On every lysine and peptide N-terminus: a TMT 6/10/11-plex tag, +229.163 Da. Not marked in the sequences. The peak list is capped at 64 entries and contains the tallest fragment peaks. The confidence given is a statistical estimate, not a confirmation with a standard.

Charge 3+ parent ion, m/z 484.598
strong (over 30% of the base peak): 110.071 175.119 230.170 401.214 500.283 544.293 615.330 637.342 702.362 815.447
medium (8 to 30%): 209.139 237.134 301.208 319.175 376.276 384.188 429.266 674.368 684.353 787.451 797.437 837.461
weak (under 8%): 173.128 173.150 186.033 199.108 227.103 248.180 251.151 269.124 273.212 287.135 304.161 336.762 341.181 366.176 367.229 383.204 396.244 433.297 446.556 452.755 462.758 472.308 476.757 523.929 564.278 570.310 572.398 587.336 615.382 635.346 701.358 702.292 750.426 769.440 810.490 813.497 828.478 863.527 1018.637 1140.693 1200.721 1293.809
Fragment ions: 110.071 -> immonium H, 175.119 -> y_1, 199.108 -> internal PE-CO, 209.139 -> internal HV-CO, 227.103 -> internal PE, 230.170 -> tag ion, 237.134 -> internal HV, 251.151 -> internal LH, 273.212 -> a_1, 287.135 -> y_2-NH3, 301.208 -> b_1, 304.161 -> y_2, 319.175 -> y_5++, 383.204 -> y_3-H2O, 384.188 -> y_3-NH3, 401.214 -> y_3, 429.266 -> b_2, 476.757 -> b_7++, 500.283 -> y_4, 544.293 -> b_3, 587.336 -> a_4, 615.330 -> b_4, 637.342 -> y_5, 674.368 -> a_5, 684.353 -> b_5-H2O, 702.362 -> b_5, 750.426 -> y_6, 787.451 -> a_6, 797.437 -> b_6-H2O, 815.447 -> b_6, 837.461 -> y_7
Call: AQDASLHVPER, 99%
Elemental formula: C59[13C]4H103N18[15N]O20; Monoisotopic mass: 1450.7731 Da; Share of listed intensity explained: 84%; Bond coverage: 10 of 10; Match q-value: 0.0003; Protein's organism: Canis lupus; Precursor neutral mass: 1450.772 Da

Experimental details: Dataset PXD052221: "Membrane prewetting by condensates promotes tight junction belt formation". Sample species: Canis lupus familiaris. Recorded for this sample: strain: MDCK-II. Digest: trypsin. MS used: Orbitrap Fusion Lumos.